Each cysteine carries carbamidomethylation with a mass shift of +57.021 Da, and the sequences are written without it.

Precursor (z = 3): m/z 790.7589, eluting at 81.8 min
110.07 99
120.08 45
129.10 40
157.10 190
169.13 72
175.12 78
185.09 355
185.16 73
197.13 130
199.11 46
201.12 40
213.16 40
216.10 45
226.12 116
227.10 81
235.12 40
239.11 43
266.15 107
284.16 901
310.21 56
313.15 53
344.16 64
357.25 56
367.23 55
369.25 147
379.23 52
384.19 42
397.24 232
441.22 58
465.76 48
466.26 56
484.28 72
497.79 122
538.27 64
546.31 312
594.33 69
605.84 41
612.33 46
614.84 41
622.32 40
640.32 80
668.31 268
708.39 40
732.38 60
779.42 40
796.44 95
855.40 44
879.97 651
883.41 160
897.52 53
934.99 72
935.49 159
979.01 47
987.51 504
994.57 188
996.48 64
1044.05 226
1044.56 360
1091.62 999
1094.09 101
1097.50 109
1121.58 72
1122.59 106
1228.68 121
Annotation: 110.07 immonium H, 120.08 immonium F, 157.10 a2, 169.13 int(PV-CO), 175.12 y1, 185.09 b2, 185.16 int(VI-CO), 197.13 int(PV), 201.12 int(IS), 213.16 int(VI), 216.10 int(SQ), 226.12 int(QP), 235.12 int(HP), 266.15 b3-H2O, 284.16 b3, 310.21 int(PVI), 313.15 int(SQP), 369.25 a4, 379.23 b4-H2O, 384.19 int(PSQA), 397.24 b4, 466.26 b5-H2O, 484.28 b5, 497.79 y9^2, 546.31 y10^2, 594.33 b6-H2O, 605.84 y11-H2O^2, 612.33 b6, 614.84 y11^2, 640.32 b12^2, 668.31 int(PSQAFH), 879.97 y16^2, 897.52 y8, 934.99 y17-H2O^2, 935.49 y17-NH3^2, 979.01 y18-NH3^2, 987.51 y18^2, 994.57 y9, 1044.05 y19^2, 1044.56 y19^2 isotope, 1091.62 y10, 1228.68 y11
Rank 1: SPVISQPSQAFHPPPLNSPLTR 0.90
Molecular formula: C107H168N30O31
Calculated mass: 2369.2492 Da
Precursor mass error: +2.4 ppm
Matched intensity: 83%
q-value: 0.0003
Source protein: Trehalose-6-phosphate synthase component TPS1 and related subunits (A0A0F7SYJ8)
Taxon: Phaffia rhodozyma

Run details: Biological source: Phaffia rhodozyma. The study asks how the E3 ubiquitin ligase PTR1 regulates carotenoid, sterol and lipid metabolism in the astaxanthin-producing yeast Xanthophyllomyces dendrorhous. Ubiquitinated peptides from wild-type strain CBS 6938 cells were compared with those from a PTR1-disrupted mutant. Experimental condition: strain: CBS 6938; material: cells; time: 12 h culture; extract: K-ε-GG ubiquitin remnant peptide enrichment. Proteolytic enzyme: trypsin. Spectra were acquired by HCD fragmentation; the instrument was Q Exactive HF-X.